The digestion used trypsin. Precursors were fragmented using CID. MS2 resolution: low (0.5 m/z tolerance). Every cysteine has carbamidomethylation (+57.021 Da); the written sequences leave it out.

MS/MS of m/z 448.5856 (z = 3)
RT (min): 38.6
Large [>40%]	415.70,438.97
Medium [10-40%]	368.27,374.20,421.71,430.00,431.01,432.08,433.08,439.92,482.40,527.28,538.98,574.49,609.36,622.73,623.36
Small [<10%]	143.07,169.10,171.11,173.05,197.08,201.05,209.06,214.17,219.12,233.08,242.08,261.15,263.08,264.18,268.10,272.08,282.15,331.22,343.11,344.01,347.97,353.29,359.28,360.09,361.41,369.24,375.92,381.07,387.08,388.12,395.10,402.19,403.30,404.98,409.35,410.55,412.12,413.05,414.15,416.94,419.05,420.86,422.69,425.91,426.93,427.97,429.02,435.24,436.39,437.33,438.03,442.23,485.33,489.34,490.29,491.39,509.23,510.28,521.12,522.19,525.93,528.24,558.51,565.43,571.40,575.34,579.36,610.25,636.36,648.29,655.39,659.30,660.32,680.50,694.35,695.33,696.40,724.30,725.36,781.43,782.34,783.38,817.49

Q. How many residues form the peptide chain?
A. Residues: 13.

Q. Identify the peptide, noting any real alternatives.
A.
1. VPALLDAHPSAPR 0.99

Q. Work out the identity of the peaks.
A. 415.70 -> y12+++, 574.49 -> y11++, 368.27 -> y7++, 430.00 -> y4, 482.40 -> y9++, 622.73 -> y12++, 609.36 -> b6, 527.28 -> y5, 538.98 -> y10++, 409.35 -> b8++, 528.24 -> y5 isotope, 610.25 -> b6 isotope, 169.10 -> a2, 197.08 -> b2, 817.49 -> b8, 343.11 -> y3, 680.50 -> b7, 272.08 -> y2

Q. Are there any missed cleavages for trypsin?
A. It has none.

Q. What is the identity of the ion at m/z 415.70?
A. m/z 415.70, ion y12+++, the last 12 residues (PALLDAHPSAPR), charge 3+.